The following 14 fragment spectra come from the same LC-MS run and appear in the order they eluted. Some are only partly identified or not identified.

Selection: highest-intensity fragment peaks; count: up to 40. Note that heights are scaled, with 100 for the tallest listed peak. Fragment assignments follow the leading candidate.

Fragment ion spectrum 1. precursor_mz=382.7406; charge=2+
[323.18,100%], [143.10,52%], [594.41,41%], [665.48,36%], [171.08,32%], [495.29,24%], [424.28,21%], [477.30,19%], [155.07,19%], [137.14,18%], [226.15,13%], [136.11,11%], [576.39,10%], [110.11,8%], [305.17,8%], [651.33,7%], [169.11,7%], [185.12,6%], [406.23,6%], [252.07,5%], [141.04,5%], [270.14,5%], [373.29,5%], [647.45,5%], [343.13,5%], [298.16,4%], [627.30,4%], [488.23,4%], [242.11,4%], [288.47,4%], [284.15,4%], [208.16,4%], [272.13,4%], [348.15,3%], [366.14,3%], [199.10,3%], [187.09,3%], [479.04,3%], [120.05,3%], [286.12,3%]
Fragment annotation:
m/z 155.07: y1 +K[Label:13C(6)15N(2)]
m/z 226.15: y2 +A
m/z 323.18: y3 +P
m/z 424.28: y4 +T
m/z 495.29: y5 +A
m/z 594.41: y6 +V
m/z 665.48: y7 +A
m/z 171.08: b2 +VA
m/z 270.14: b3 +V
m/z 137.14: y1-H2O
m/z 208.16: y2-H2O
m/z 305.17: y3-H2O
m/z 406.23: y4-H2O
m/z 477.30: y5-H2O
m/z 576.39: y6-H2O
m/z 647.45: y7-H2O
m/z 252.07: b3-H2O
m/z 143.10: a2
m/z 242.11: a3
Best match: VAVATPAK[Label:13C(6)15N(2)] (0.99)

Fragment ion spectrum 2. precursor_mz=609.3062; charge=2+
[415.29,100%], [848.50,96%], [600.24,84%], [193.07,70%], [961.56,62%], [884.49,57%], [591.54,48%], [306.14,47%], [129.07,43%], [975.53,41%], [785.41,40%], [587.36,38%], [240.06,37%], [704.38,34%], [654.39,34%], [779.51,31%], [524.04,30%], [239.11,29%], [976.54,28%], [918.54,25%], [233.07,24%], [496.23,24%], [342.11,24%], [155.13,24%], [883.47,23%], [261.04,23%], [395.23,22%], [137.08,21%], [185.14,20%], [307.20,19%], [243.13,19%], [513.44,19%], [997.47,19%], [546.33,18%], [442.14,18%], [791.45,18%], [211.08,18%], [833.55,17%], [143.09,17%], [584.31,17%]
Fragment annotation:
m/z 155.13: y1 +K[Label:13C(6)15N(2)]
m/z 415.29: y3 +PY
m/z 546.33: y4 +M
m/z 704.38: y6 +SA
m/z 791.45: y7 +S
m/z 848.50: y8 +G
m/z 961.56: y9 +I
m/z 137.08: y1-H2O
m/z 239.11: b2-H2O
m/z 240.06: b2-NH3
m/z 496.23: b5-H2O
m/z 584.31: b6-NH3
m/z 654.39: b7-H2O
m/z 785.41: b8-H2O
m/z 883.47: b9-NH3
m/z 342.11: a3
m/z 600.24: precursor-H2O++
Best match: QQIGSSAMPYK[Label:13C(6)15N(2)] (0.99)

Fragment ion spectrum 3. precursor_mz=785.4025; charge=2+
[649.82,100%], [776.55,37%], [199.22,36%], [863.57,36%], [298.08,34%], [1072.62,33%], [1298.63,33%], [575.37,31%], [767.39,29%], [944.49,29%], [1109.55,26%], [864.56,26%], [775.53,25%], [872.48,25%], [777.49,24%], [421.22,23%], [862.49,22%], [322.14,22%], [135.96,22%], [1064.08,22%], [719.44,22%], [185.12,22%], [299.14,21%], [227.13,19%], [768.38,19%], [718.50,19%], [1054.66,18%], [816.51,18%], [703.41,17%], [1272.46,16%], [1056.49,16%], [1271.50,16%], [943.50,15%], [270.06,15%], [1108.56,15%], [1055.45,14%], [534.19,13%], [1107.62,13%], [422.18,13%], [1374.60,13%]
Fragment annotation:
m/z 185.12: y1 +R[Label:13C(6)15N(4)]
m/z 322.14: y2 +H
m/z 421.22: y3 +V
m/z 575.37: y5 +GP
m/z 703.41: y6 +Q
m/z 816.51: y7 +L
m/z 944.49: y8 +Q
m/z 1072.62: y10 +GA
m/z 1298.63: y12 +PE
m/z 649.82: y12++
m/z 776.55: precursor-H2O++
Best match: DGVPEGAQLQGPVHR[Label:13C(6)15N(4)] (0.99)

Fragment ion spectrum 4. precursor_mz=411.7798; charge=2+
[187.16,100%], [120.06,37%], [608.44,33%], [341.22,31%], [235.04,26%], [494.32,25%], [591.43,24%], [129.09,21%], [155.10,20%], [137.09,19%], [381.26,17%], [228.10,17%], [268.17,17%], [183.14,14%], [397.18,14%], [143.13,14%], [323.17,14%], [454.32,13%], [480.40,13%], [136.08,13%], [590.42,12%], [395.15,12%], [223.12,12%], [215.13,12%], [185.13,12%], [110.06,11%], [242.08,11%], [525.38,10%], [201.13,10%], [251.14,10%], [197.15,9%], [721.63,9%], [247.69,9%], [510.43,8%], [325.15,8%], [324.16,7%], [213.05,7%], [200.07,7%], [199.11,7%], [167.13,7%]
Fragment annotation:
m/z 155.10: y1 +K[Label:13C(6)15N(2)]
m/z 268.17: y2 +L
m/z 381.26: y3 +I
m/z 480.40: y4 +V
m/z 608.44: y5 +Q
m/z 721.63: y6 +I
m/z 215.13: b2 +TI
m/z 137.09: y1-H2O
m/z 251.14: y2-NH3
m/z 591.43: y5-NH3
m/z 197.15: b2-H2O
m/z 325.15: b3-H2O
m/z 187.16: a2
Best match: TIQVILK[Label:13C(6)15N(2)] (0.80) or TLQVLIK[Label:13C(6)15N(2)] (0.20)
These differ only by I and L, which have the same mass.

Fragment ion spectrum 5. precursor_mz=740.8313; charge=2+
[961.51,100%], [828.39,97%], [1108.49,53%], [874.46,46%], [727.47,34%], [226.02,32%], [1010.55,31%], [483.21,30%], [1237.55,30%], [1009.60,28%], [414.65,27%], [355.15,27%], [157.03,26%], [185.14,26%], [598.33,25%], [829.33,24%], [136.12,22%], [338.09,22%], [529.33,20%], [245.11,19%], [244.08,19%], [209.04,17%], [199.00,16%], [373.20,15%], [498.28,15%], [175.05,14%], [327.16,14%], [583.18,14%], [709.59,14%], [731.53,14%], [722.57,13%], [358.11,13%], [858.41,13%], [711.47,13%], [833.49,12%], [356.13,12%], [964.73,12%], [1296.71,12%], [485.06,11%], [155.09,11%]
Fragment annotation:
m/z 185.14: y1 +R[Label:13C(6)15N(4)]
m/z 483.21: y4 +NAI
m/z 598.33: y5 +D
m/z 727.47: y6 +E
m/z 874.46: y7 +F
m/z 961.51: y8 +S
m/z 1108.49: y9 +F
m/z 1237.55: y10 +E
m/z 244.08: b2 +EN
m/z 373.20: b3 +E
m/z 226.02: b2-H2O
m/z 355.15: b3-H2O
Best match: ENEFSFEDNAIR[Label:13C(6)15N(4)] (0.99)

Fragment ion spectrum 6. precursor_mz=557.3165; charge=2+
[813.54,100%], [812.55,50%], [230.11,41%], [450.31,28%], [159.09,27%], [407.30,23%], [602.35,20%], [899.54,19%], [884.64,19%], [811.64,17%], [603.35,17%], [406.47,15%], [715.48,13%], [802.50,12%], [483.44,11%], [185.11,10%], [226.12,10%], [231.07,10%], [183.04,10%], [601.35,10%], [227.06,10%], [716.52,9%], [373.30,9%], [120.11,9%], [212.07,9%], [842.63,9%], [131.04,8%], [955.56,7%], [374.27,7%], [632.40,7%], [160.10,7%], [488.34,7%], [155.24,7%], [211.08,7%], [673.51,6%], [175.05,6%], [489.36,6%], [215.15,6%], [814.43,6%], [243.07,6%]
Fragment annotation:
m/z 155.24: y1 +K[Label:13C(6)15N(2)]
m/z 673.51: y5
m/z 802.50: y6 +E
m/z 899.54: y7 +P
m/z 450.31: y7++
m/z 215.15: b2 +LT
Best match: LTPEYLELK[Label:13C(6)15N(2)] (0.55)

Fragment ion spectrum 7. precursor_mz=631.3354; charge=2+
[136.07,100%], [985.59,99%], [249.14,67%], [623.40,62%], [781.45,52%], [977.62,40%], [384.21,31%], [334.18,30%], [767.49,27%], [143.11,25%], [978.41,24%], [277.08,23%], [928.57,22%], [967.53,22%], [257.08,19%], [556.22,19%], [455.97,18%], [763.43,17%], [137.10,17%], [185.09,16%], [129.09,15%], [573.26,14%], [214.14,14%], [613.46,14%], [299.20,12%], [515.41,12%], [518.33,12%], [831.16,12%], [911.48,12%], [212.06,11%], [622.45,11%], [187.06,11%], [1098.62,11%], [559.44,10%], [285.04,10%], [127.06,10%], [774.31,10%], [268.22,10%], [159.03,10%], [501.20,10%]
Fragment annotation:
m/z 212.06: y2 +GK[Label:13C(6)15N(2)]
m/z 623.40: y6
m/z 781.45: y8 +GT
m/z 928.57: y9 +F
m/z 985.59: y10 +G
m/z 1098.62: y11 +L
m/z 277.08: b2 +YL
m/z 334.18: b3 +G
m/z 763.43: y8-H2O
m/z 911.48: y9-NH3
m/z 455.97: y9-H2O++
m/z 967.53: y10-H2O
m/z 249.14: a2
m/z 622.45: precursor-H2O++
Best match: YLGFGTPSNLGK[Label:13C(6)15N(2)] (0.99)

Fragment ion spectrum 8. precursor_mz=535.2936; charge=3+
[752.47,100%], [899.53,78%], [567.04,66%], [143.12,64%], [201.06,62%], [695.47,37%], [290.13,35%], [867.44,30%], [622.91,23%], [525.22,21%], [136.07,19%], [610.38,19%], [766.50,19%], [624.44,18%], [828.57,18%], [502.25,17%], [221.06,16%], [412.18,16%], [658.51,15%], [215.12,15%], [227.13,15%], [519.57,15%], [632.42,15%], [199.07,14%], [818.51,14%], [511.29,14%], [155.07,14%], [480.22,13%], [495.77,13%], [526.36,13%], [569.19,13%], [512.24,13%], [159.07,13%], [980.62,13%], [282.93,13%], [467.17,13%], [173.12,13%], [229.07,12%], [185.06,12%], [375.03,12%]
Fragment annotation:
m/z 155.07: y1 +K[Label:13C(6)15N(2)]
m/z 375.03: y3 +GY
m/z 569.19: y5 +GH
m/z 867.44: y8 +GQI
m/z 290.13: y8+++
m/z 980.62: y9 +L
m/z 511.29: b5
m/z 624.44: b6 +I
m/z 695.47: y13-H2O++
m/z 136.07: imm(Y)
Best match: VPEANILGQIGHGYK[Label:13C(6)15N(2)] (0.99)

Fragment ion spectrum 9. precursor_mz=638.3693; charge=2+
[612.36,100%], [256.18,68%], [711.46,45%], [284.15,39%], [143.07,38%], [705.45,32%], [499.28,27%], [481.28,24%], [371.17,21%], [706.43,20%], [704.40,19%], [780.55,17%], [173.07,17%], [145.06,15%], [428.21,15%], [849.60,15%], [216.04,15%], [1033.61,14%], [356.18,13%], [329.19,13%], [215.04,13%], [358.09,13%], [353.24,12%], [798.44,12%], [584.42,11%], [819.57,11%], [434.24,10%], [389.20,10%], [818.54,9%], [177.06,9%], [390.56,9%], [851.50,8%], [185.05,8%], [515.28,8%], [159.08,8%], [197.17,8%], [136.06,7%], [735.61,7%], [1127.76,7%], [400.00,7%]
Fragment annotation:
m/z 185.05: y1 +R[Label:13C(6)15N(4)]
m/z 704.40: y6
m/z 851.50: y7 +F
m/z 215.04: b2 +TL
m/z 735.61: b6
m/z 197.17: b2-H2O
m/z 284.15: y2 or a3
m/z 136.06: imm(Y)
Best match: TLPLFYGSIVR[Label:13C(6)15N(4)] (0.85)

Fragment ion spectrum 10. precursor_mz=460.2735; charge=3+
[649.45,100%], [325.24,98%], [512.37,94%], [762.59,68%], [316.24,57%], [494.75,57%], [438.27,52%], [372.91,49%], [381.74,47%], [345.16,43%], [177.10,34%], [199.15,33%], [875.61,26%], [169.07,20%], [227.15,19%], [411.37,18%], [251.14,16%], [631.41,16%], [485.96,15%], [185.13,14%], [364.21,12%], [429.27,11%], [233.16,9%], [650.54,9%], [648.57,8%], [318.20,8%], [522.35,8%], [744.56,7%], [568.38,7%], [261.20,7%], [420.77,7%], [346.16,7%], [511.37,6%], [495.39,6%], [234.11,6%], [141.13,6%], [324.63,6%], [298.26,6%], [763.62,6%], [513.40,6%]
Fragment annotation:
m/z 185.13: y1 +R[Label:13C(6)15N(4)]
m/z 298.26: y2 +L
m/z 411.37: y3 +L
m/z 512.37: y4 +T
m/z 649.45: y5 +H
m/z 325.24: y5++
m/z 762.59: y6 +L
m/z 381.74: y6++
m/z 875.61: y7 +L
m/z 438.27: y7++
m/z 494.75: y8++ +L
m/z 568.38: y9++ +F
m/z 631.41: y5-H2O
m/z 744.56: y6-H2O
m/z 429.27: y7-H2O++
m/z 485.96: y8-H2O++
m/z 169.07: b2-H2O
m/z 227.15: b3-NH3
m/z 513.40: y4 iso1
m/z 650.54: y5 iso1
m/z 763.62: y6 iso1
Best match: EGGFLLLHTLLR[Label:13C(6)15N(4)] (0.99)

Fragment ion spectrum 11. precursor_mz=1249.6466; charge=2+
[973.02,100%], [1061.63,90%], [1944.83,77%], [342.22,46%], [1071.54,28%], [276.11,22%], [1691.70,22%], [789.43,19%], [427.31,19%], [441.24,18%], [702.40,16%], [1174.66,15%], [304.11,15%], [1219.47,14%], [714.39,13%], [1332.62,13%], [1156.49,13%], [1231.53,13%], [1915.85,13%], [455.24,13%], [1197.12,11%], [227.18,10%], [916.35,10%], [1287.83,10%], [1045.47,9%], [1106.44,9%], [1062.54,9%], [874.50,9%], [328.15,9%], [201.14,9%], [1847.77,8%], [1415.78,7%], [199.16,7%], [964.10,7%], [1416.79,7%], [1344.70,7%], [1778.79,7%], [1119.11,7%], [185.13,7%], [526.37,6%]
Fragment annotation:
m/z 789.43: y6
m/z 1071.54: y9 +PAN
m/z 1231.53: y10 +C[Carbamidomethyl]
m/z 1344.70: y11 +L
m/z 1415.78: y12 +A
m/z 1847.77: y16
m/z 1944.83: y17 +P
m/z 973.02: y17++
m/z 227.18: b2 +IL
m/z 342.22: b3 +D
m/z 455.24: b4 +I
m/z 964.10: y17-H2O++
m/z 199.16: a2
m/z 427.31: a4
m/z 526.37: a5
m/z 1416.79: y12 iso1
Best match: ILDIVPPTFSALC[Carbamidomethyl]PANPTC[Carbamidomethyl]IYK[Label:13C(6)15N(2)] (0.90)

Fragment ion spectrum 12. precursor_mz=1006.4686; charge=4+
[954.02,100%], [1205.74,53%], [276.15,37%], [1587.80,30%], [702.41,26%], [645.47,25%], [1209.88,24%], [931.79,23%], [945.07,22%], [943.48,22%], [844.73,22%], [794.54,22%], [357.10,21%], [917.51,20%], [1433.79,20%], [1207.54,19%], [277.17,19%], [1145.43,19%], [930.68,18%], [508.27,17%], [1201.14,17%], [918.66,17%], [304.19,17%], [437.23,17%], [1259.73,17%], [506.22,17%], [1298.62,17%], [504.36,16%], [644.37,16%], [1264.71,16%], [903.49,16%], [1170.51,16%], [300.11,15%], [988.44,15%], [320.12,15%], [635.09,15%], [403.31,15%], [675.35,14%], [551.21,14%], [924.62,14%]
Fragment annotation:
m/z 437.23: y3 +HDR[Label:13C(6)15N(4)]
m/z 508.27: y4 +A
m/z 1170.51: y9
m/z 1298.62: y10 +Q
m/z 943.48: y15++
m/z 1145.43: y18++ +EFQ
m/z 1209.88: y19++ +E
m/z 1259.73: y20++ +V
m/z 930.68: b9
m/z 1207.54: b11 +NY
m/z 931.79: b17++
m/z 1201.14: y19-H2O++
m/z 1587.80: b15-NH3
m/z 300.11: y2 or b3
Best match: LGEVSVESENYVQAVEEFQSC[Carbamidomethyl]LNLQEQYLEAHDR[Label:13C(6)15N(4)] (0.90)

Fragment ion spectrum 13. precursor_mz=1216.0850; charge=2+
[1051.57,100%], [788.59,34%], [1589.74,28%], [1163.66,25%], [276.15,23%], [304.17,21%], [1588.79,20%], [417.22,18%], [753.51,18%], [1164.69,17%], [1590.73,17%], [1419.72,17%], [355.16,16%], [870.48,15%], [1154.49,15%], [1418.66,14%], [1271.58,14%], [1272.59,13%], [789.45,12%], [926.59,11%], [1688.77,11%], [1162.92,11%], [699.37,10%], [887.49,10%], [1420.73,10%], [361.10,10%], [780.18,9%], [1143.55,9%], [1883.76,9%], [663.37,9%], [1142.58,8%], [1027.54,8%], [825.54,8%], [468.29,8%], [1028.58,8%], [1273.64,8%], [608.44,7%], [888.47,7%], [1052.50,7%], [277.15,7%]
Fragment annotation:
m/z 825.54: y6
m/z 1051.57: y8 +PE
m/z 1164.69: y9 +I
m/z 1883.76: y15
m/z 304.17: b2 +[Carbamidomethyl]-VF
m/z 417.22: b3 +I
m/z 663.37: b5 +MD
m/z 1154.49: b9
m/z 1588.79: b13-H2O
m/z 1589.74: b13-NH3
m/z 276.15: a2
m/z 1052.50: y8 iso1
m/z 1590.73: b13-NH3 iso1
Best match: [Carbamidomethyl]-VFIMDSC[Carbamidomethyl]DELIPEYLNFIR (0.40)

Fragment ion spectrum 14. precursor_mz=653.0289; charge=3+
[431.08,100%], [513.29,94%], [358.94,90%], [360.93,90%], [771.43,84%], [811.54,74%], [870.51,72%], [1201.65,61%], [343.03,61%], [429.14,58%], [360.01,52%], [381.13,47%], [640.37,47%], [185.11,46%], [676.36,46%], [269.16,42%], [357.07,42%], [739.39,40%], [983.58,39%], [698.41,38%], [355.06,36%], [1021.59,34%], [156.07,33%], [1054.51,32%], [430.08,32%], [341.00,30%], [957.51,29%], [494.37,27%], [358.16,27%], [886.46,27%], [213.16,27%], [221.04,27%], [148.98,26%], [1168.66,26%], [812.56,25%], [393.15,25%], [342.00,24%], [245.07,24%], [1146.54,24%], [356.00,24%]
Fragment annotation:
m/z 156.07: y1 +H
m/z 269.16: y2 +L
m/z 513.29: y4 +PF
m/z 676.36: y5 +Y
m/z 1146.54: y9
m/z 698.41: b7
m/z 811.54: b8 +I
m/z 1021.59: b10 +PL
m/z 1168.66: b11 +F
m/z 771.43: b14++ or y6-H2O
m/z 812.56: b8 iso1
Best match: SAFLAAHIPLFLYPFLH (0.99)

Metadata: This one is from Homo sapiens. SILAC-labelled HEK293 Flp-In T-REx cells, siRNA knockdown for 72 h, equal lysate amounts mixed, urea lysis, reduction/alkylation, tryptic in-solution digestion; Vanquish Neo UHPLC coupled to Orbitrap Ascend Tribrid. Experimental condition: strain: HEK293 Flp-In T-REx; material: whole cell lysate; medium: SILAC DMEM high glucose with 10% dialyzed FBS; time: 72 h after siRNA transfection; silac mix: TRABD siRNA versus non-targeting siRNA. The enzyme used for digestion was trypsin. Acquisition: HCD on Orbitrap Ascend. Fragment tolerance: 0.5 m/z.